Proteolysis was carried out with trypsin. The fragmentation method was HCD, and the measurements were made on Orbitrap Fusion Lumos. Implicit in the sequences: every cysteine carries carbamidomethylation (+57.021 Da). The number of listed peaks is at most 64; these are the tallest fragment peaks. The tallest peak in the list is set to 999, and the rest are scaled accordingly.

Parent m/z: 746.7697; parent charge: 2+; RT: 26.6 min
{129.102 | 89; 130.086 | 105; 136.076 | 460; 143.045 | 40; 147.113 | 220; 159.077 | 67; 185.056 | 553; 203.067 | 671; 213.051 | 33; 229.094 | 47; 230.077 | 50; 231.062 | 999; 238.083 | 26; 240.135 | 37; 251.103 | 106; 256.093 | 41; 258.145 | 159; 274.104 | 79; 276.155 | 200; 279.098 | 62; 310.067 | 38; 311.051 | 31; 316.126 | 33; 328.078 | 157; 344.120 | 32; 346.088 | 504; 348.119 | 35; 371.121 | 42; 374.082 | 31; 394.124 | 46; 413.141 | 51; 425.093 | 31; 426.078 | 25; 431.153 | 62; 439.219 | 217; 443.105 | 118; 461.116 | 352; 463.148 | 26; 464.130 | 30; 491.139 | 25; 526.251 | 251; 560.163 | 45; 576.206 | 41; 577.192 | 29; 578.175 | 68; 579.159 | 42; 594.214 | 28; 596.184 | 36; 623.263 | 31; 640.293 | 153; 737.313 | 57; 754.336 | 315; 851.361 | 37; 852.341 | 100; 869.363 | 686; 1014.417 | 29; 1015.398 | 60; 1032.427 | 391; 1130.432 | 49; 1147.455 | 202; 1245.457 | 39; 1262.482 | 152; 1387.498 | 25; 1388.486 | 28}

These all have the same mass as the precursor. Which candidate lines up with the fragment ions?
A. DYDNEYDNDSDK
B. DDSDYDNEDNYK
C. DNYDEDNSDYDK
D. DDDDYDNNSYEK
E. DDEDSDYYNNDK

Option D. Compare the matched b and y ions: 3 for A, 4 for B, 2 for C, 13 for D and 3 for E.

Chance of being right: 99%
Peak identities: 129.102 = y1-H2O; 130.086 = y1-NH3; 136.076 = imm(Y); 147.113 = y1; 203.067 = a2; 213.051 = b2-H2O; 229.094 = internal NN; 230.077 = internal DN; 231.062 = b2; 251.103 = internal SY; 258.145 = y2-H2O; 276.155 = y2; 279.098 = internal DY; 316.126 = internal NNS; 328.078 = b3-H2O; 344.120 = internal DNN; 346.088 = b3; 394.124 = internal DDY; 431.153 = internal DNNS; 439.219 = y3; 443.105 = b4-H2O; 461.116 = b4; 526.251 = y4; 623.263 = y5-NH3; 640.293 = y5; 737.313 = y6-NH3; 754.336 = y6; 851.361 = y7-H2O; 852.341 = y7-NH3; 869.363 = y7; 1014.417 = y8-H2O; 1015.398 = y8-NH3; 1032.427 = y8; 1130.432 = y9-NH3; 1147.455 = y9; 1245.457 = y10-NH3; 1262.482 = y10